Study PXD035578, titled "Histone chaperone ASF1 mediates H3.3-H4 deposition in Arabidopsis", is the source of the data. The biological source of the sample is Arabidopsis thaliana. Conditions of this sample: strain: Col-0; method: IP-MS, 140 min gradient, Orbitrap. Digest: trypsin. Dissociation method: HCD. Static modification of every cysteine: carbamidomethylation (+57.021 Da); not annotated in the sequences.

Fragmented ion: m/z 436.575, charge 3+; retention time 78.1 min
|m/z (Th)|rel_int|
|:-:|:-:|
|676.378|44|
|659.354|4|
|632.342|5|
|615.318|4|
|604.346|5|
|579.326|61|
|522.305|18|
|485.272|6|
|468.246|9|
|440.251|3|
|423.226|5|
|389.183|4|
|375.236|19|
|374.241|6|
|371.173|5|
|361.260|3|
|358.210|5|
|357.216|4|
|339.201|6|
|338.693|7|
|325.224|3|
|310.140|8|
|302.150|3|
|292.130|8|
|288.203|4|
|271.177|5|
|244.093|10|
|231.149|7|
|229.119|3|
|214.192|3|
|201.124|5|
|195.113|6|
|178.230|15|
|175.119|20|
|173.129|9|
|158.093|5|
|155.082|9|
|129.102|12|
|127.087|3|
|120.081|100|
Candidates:
  KLDQFPGFSIR: 99%
Mods: none; Cleavages seen: 8 of 10; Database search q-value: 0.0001
Peak identities: 175.119 y1 | 288.203 y2 | 375.236 y3 | 522.305 y4 | 579.326 y5 | 676.378 y6 | 338.693 y6^2 | 357.216 b3 | 485.272 b4 | 632.342 b5 | 158.093 y1-17 | 271.177 y2-17 | 358.210 y3-17 | 659.354 y6-17 | 339.201 b3-18 | 468.246 b4-17 | 615.318 b5-17 | 214.192 a2 | 604.346 a5 | 127.087 int PG-28 | 155.082 int PG | 173.129 int SI-28 | 201.124 int SI | 229.119 int LD | 244.093 int DQ | 292.130 int GFS | 302.150 int FPG | 389.183 int PGFS | 120.081 immonium F